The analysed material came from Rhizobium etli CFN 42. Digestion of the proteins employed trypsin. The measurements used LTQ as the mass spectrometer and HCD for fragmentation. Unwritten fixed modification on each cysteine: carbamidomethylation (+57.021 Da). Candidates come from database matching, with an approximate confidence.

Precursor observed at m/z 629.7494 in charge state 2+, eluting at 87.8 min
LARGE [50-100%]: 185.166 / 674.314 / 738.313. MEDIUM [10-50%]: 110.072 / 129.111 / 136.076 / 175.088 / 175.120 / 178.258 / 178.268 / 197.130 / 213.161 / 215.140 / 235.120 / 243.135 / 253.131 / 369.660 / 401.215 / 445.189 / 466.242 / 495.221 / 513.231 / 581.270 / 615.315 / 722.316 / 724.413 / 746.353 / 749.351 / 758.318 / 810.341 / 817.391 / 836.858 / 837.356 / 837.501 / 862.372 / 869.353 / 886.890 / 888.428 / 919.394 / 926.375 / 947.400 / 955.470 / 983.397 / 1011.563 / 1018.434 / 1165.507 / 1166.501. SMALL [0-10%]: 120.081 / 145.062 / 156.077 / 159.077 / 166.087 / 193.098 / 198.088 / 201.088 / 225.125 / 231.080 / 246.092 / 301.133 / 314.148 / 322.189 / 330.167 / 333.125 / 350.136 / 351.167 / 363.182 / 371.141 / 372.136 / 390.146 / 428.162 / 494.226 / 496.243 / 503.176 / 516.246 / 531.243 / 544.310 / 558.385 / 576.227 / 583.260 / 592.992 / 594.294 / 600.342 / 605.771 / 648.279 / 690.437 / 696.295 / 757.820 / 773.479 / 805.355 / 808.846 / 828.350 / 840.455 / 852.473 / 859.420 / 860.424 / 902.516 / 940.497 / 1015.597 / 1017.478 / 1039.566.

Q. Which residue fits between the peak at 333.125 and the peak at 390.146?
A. Gap of 57.021 observed, consistent with residue mass 57.021 for glycine (G).

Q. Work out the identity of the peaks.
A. [(175.12, "y1 +R"), (363.18, "y3 +GM"), (494.23, "y4 +M"), (738.31, "y6 +PM(ox)"), (369.66, "y6²⁺"), (869.35, "y7 +M"), (926.38, "y8 +G"), (983.40, "y9 +G"), (145.06, "b2 +SG"), (333.13, "b4 +MG"), (390.15, "b5 +G"), (674.31, "y6-CH4SO"), (805.36, "y7-CH4SO"), (862.37, "y8-CH4SO"), (919.39, "y9-CH4SO"), (372.14, "b5-H2O"), (503.18, "b6-H2O"), (246.09, "internal-GMG")]

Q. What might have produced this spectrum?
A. SGMGGMPM(ox)MGMR [0.95]; or SGMGGMPMM(ox)GMR [0.05]
The peaks do not settle the modification site.